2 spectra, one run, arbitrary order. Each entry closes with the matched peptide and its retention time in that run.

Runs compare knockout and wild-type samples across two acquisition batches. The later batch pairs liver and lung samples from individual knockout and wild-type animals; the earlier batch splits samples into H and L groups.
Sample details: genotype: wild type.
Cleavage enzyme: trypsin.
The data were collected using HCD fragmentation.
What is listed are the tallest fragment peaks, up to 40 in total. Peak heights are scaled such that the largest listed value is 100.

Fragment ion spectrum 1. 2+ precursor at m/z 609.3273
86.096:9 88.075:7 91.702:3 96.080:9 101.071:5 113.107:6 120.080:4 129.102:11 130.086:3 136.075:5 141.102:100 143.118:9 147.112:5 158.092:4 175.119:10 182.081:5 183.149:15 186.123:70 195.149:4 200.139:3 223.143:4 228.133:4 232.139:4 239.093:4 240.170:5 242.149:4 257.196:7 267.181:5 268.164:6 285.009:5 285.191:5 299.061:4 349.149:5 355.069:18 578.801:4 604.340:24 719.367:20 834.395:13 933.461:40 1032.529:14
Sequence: [+57.0215]-KVVDDTNITR (85%); else K[+57.0215]VVDDTNITR (5%)
Assigned peaks under the best match:
- b1, 186.123
- y8, 933.461
- y5, 604.340
- y6, 719.367
- y9, 1032.529
- y7, 834.395
- y1, 175.119
- L/I immonium, 86.096
- a2, 257.196
- b2-NH3, 268.164
- b2, 285.191
- b2-H2O, 267.181
- int NI, 228.133
- y1-NH3, 158.092
- int NI-CO, 200.139
Recorded at 20.7 min

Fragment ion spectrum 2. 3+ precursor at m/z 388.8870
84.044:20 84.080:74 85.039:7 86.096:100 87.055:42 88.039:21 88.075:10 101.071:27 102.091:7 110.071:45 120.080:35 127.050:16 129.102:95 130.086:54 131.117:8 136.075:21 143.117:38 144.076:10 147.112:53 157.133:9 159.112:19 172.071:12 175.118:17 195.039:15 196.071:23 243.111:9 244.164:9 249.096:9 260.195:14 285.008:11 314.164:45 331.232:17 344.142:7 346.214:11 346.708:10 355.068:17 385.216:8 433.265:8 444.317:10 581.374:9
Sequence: NGGAGVQHIALK (99%)
Assigned peaks:
- L/I immonium, 86.096
- y1-H2O, 129.102
- K-NH3 immonium, 84.080
- y1-NH3, 130.086
- y1, 147.112
- H immonium, 110.071
- a1, 87.055
- Q immonium, 101.071
- Q-NH3 immonium, 84.044
- y3, 331.232
- y2, 260.195
- b2, 172.071
- y6-NH3++, 346.708
- y4, 444.317
- a2, 144.076
- y5, 581.374
- y8++, 433.265
Recorded at 24.2 min